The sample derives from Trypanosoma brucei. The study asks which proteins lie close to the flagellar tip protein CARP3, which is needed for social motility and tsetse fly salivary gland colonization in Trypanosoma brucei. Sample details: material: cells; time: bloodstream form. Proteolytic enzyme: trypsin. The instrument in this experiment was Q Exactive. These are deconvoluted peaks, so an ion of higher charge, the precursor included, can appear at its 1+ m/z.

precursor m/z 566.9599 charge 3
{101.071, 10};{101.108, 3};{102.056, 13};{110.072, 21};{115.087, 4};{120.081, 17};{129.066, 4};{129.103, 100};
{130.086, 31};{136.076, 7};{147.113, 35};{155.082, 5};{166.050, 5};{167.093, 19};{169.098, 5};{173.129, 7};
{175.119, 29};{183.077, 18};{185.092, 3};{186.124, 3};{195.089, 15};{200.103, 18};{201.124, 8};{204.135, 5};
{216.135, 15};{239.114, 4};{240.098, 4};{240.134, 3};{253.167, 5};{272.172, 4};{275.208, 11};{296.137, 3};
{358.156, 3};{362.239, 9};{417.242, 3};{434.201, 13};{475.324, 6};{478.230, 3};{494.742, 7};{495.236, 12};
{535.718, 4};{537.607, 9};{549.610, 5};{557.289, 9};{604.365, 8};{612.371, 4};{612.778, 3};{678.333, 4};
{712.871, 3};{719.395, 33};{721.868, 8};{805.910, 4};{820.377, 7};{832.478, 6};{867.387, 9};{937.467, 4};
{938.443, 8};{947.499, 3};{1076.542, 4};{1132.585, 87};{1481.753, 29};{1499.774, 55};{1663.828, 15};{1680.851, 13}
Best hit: AQGHTKEDIDELSKK (prob. 0.99)
Modified residues: none; Molecular formula: C71H119N21O27; Calculated mass: 1697.8584 Da; Precursor mass error: -0.3 ppm; Explained intensity: 65%; Bond coverage: 11 of 14; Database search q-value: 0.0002; From protein: arginine--tRNA ligase (Tb11.46.0008, Q386W0); Position in protein: 527-541; Precursor neutral mass: 1697.858 Da
Labelled peaks: 101.071 -> imm Q | 101.108 -> imm K | 102.056 -> imm E | 110.072 -> imm H | 129.103 -> y1-H2O | 130.086 -> y1-NH3 | 147.113 -> y1 | 167.093 -> internal-GH-CO | 173.129 -> internal-LS-CO | 183.077 -> b2-NH3 | 195.089 -> internal-GH | 200.103 -> b2 | 201.124 -> internal-LS | 216.135 -> internal-SK | 239.114 -> b3-H2O | 240.098 -> b3-NH3 | 275.208 -> y2 | 296.137 -> internal-GHT | 362.239 -> y3 | 434.201 -> b8^2+ | 475.324 -> y4 | 495.236 -> b5 | 604.365 -> y5 | 612.778 -> b11^2+ | 712.871 -> y12-H2O^2+ | 719.395 -> y6 | 805.910 -> y14-NH3^2+ | 832.478 -> y7 | 867.387 -> b8 | 947.499 -> y8 | 1076.542 -> y9 | 1481.753 -> y13-H2O | 1499.774 -> y13